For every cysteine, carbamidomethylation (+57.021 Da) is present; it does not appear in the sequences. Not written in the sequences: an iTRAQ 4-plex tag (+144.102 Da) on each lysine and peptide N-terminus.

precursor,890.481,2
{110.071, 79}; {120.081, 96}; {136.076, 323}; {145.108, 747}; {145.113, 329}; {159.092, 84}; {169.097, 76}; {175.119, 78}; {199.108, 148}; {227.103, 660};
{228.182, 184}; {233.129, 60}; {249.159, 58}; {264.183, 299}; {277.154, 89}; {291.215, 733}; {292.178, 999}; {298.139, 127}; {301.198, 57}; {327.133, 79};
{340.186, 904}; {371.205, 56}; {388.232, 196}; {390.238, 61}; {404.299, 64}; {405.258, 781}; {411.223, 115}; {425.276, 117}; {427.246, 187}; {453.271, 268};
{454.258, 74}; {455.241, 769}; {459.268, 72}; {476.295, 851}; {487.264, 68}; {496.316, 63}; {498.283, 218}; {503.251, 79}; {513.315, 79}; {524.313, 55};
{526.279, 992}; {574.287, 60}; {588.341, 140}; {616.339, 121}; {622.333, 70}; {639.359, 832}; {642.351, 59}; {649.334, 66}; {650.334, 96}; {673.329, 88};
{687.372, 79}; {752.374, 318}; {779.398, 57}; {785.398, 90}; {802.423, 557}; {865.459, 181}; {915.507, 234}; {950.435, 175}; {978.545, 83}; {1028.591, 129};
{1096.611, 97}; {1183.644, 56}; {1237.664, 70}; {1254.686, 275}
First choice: FYAPELLYYANK, very strong, 99%
Mods: only the fixed ones
Elemental formula: C82[13C]6H126N16[15N]2O21
Cleavages seen: 10 of 11
Source protein: Albumin (ALB, P02769)
Position in protein: 172-183
Organism: Bos taurus
Cleavage: one end was not made by the enzyme
Stretches of unproven order: P4-E5
Peak labels: 120.081 (F immonium) | 136.076 (Y immonium) | 145.108 (cleaved tag) | 169.097 (int(AP)) | 199.108 (int(PE-CO)) | 227.103 (int(PE)) | 249.159 (int(LY-CO)) | 264.183 (a1) | 277.154 (int(LY)) | 291.215 (y1) | 292.178 (b1) | 298.139 (int(APE)) | 327.133 (int(YY)) | 340.186 (int(PEL)) | 388.232 (y2-NH3) | 390.238 (int(LLY)) | 405.258 (y2) | 411.223 (int(APEL)) | 427.246 (a2) | 453.271 (int(PELL)) | 455.241 (b2) | 459.268 (y3-NH3) | 476.295 (y3) | 498.283 (a3) | 526.279 (b3) | 616.339 (int(PELLY)) | 622.333 (y4-NH3) | 639.359 (y4) | 752.374 (b5) | 779.398 (int(PELLYY)) | 785.398 (y5-NH3) | 802.423 (y5) | 865.459 (b6) | 915.507 (y6) | 978.545 (b7) | 1028.591 (y7) | 1237.664 (y9-NH3) | 1254.686 (y9)

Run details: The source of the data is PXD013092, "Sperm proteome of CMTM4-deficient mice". The sample analysed here came from Mus musculus. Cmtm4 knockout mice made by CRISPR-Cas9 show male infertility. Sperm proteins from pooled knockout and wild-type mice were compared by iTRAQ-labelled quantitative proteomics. Sample details: material: sperm; itraq mix: Cmtm4 knockout and wild type. Proteolysis was carried out with trypsin. The mass spectrometer was Q Exactive.